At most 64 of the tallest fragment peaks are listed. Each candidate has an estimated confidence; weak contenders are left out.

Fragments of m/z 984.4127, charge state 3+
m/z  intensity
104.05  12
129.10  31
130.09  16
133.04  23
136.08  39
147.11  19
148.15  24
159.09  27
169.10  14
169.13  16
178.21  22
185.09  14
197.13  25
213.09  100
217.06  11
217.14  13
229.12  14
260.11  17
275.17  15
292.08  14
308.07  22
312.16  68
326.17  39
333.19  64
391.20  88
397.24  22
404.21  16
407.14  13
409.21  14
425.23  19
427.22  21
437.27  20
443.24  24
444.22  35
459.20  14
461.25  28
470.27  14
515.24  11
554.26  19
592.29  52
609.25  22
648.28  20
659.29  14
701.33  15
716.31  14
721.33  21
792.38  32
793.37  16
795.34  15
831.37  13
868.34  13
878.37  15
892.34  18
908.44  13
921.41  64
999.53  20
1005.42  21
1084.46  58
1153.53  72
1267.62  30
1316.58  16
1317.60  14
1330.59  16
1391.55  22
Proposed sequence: VPDITEC[+57.0215]KEEDIMC[+57.0215]M[+15.9949]YEAEMQWK, 90% or VPDITEC[+57.0215]KEEDIM[+15.9949]C[+57.0215]MYEAEMQWK, 5%
Elemental formula: C124H191N29O44S5
Explained intensity: 48%
Order not fixed by the main ion series: V1-P2, T5-D11, I12-M13, C14-M15
Peak identities for the first candidate: imm. M = 104.05 | y(1)-H2O = 129.10 | y(1)-NH3 = 130.09 | imm. C(cam) = 133.04 | imm. Y = 136.08 | y(1) = 147.11 | imm. W = 159.09 | a(2) = 169.13 | b(2) = 197.13 | b(3) = 312.16 | internal-PDI = 326.17 | y(2) = 333.19 | a(4) = 397.24 | b(4) = 425.23 | y(3)-H2O = 443.24 | y(3)-NH3 = 444.22 | internal-DITE = 459.20 | y(3) = 461.25 | y(4) = 592.29 | y(5) = 721.33 | y(6) = 792.38 | y(7) = 921.41 | y(8) = 1084.46 | b(11) = 1316.58 | y(10) = 1391.55

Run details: The digest was prepared with trypsin. The experiment used Orbitrap Fusion Lumos as its mass spectrometer.